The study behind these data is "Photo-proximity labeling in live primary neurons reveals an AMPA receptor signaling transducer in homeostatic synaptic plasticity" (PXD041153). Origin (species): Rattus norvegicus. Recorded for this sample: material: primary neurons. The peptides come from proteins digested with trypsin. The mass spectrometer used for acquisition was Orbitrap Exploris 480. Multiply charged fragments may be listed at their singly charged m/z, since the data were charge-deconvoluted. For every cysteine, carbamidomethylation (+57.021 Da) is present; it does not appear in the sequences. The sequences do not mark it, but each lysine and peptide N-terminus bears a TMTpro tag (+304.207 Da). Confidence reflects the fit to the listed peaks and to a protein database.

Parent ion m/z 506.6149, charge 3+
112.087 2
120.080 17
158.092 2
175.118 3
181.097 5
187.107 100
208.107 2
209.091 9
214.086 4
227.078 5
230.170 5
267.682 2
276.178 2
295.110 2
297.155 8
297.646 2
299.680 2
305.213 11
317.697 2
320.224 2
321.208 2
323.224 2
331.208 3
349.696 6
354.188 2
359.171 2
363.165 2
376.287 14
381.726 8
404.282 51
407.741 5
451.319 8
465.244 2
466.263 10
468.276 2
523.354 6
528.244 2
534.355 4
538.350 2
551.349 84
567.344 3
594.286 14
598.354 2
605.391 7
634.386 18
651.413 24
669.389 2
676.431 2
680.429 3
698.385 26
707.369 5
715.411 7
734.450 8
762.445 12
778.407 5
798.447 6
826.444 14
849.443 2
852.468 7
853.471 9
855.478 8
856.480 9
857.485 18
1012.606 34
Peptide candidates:
1. CELAAAM[Oxidation]K	90%
Precursor error: -0.7 ppm | Matched intensity: 10% | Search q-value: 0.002 | Precursor neutral mass: 1516.823 Da | Stretches of unproven order: none
Ion assignments:
112.087 2 n/a
120.080 17 n/a
158.092 2 n/a
175.118 3 n/a
181.097 5 n/a
187.107 100 n/a
208.107 2 n/a
209.091 9 n/a
214.086 4 n/a
227.078 5 n/a
230.170 5 n/a
267.682 2 y2-CH4SO++
276.178 2 n/a
295.110 2 n/a
297.155 8 n/a
297.646 2 n/a
299.680 2 y2++
305.213 11 whole tag
317.697 2 n/a
320.224 2 n/a
321.208 2 n/a
323.224 2 n/a
331.208 3 n/a
349.696 6 n/a
354.188 2 n/a
359.171 2 n/a
363.165 2 n/a
376.287 14 n/a
381.726 8 n/a
404.282 51 n/a
407.741 5 n/a
451.319 8 y1+
465.244 2 b1+
466.263 10 n/a
468.276 2 n/a
523.354 6 n/a
528.244 2 n/a
534.355 4 y2-CH4SO+
538.350 2 n/a
551.349 84 n/a
567.344 3 n/a
594.286 14 b2+
598.354 2 y2+
605.391 7 y3-CH4SO+
634.386 18 n/a
651.413 24 n/a
669.389 2 y3+
676.431 2 y4-CH4SO+
680.429 3 n/a
698.385 26 n/a
707.369 5 b3+
715.411 7 n/a
734.450 8 n/a
762.445 12 n/a
778.407 5 b4+
798.447 6 n/a
826.444 14 n/a
849.443 2 b5+
852.468 7 n/a
853.471 9 n/a
855.478 8 n/a
856.480 9 n/a
857.485 18 n/a
1012.606 34 n/a